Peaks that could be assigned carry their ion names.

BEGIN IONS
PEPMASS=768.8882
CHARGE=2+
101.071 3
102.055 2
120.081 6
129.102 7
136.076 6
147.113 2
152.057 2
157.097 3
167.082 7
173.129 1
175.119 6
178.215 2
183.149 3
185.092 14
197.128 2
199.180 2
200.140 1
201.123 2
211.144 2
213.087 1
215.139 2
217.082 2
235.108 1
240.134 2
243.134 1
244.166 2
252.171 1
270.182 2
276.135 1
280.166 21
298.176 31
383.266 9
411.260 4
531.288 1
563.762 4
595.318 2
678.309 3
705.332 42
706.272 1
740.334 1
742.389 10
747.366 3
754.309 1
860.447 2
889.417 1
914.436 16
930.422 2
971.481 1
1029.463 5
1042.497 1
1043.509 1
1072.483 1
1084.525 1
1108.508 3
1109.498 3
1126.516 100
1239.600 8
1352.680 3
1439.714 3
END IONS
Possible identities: unknown

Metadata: The biological material was derived from Borreliella burgdorferi. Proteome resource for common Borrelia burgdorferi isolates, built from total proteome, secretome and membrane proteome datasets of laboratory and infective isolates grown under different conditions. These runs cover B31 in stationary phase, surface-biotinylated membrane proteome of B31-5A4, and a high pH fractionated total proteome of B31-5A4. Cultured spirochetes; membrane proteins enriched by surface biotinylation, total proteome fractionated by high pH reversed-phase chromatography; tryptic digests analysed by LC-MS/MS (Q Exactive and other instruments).